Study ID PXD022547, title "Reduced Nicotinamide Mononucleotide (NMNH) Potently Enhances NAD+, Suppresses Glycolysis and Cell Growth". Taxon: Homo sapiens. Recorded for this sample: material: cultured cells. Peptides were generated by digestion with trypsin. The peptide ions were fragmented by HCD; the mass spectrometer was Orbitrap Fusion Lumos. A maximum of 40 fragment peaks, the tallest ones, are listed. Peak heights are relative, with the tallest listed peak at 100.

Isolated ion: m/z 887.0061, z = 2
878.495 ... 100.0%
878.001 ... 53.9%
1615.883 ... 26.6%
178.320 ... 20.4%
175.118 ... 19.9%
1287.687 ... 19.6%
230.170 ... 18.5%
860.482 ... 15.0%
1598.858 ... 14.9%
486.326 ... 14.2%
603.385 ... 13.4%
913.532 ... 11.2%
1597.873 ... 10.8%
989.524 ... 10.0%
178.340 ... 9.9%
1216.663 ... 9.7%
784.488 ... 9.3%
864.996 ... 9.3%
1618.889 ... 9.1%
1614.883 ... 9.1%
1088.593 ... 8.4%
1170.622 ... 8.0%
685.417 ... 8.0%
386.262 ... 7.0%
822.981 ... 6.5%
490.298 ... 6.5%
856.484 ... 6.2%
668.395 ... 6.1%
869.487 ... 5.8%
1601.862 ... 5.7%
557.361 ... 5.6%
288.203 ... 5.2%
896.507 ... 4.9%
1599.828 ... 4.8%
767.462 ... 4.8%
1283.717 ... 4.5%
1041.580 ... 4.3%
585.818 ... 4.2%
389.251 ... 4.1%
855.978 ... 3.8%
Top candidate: QK(+229.16)AQVEQELTTLR
Reliability: very high
Mods: a TMT 6/10/11-plex tag on K2
Formula: C73[13C]4H134N21[15N]O25
Precursor error: -1.0 ppm
Matched intensity: 72%
Bonds covered: 12 of 12
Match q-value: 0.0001
Species: Homo sapiens
Neutral mass: 1771.998 Da
Marked peaks: 175.118 [y1] | 230.170 [cleaved tag] | 288.203 [y2] | 389.251 [y3] | 486.326 [b2] | 490.298 [y4] | 557.361 [b3] | 585.818 [b8 2+] | 603.385 [y5] | 668.395 [b4-NH3] | 685.417 [b4] | 767.462 [b5-NH3] | 784.488 [b5] | 822.981 [y12 2+] | 860.482 [y7] | 878.001 [precursor-H2O 2+] | 878.495 [precursor-NH3 2+] | 896.507 [b6-NH3] | 913.532 [b6] | 989.524 [y8] | 1041.580 [b7] | 1088.593 [y9] | 1170.622 [b8] | 1216.663 [y10] | 1283.717 [b9] | 1287.687 [y11]